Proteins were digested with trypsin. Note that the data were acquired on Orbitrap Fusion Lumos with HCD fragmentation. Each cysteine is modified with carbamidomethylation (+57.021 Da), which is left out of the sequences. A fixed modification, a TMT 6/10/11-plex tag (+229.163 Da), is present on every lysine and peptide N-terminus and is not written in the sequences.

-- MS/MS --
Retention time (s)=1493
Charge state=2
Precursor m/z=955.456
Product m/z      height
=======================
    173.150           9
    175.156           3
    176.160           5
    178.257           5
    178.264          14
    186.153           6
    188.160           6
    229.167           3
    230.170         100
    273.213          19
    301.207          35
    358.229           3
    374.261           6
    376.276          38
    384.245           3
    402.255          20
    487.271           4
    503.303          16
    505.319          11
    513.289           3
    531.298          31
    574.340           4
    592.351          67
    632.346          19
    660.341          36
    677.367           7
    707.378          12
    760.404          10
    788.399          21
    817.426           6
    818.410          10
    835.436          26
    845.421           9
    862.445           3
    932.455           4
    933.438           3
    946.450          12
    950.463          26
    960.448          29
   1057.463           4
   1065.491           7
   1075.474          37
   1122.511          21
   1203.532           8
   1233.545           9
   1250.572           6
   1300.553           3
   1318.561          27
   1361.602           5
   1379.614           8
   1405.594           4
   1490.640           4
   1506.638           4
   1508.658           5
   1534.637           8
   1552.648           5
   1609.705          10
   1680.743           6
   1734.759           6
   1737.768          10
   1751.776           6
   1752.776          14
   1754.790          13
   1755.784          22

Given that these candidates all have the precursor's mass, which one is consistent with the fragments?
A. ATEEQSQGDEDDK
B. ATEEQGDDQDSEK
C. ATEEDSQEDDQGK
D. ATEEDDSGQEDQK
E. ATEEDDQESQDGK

Candidate B. The number of matched b and y ions is 12 for A, 24 for B, 10 for C, 10 for D and 10 for E.

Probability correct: 99%
Annotated peaks:
230.170 → tag ion
273.213 → a1
301.207 → b1
374.261 → a2
376.276 → y1
384.245 → b2-18
402.255 → b2
503.303 → a3
505.319 → y2
513.289 → b3-18
531.298 → b3
574.340 → y3-18
592.351 → y3
632.346 → a4
660.341 → b4
707.378 → y4
760.404 → a5
788.399 → b5
817.426 → y5-18
818.410 → y5-17
835.436 → y5
845.421 → b6
932.455 → y6-18
933.438 → y6-17
946.450 → precursor-18^2
950.463 → y6
960.448 → b7
1057.463 → b8-18
1065.491 → y7
1075.474 → b8
1122.511 → y8
1203.532 → b9
1233.545 → y9-17
1250.572 → y9
1300.553 → b10-18
1318.561 → b10
1361.602 → y10-18
1379.614 → y10
1405.594 → b11
1490.640 → y11-18
1506.638 → a12
1508.658 → y11
1534.637 → b12
1609.705 → y12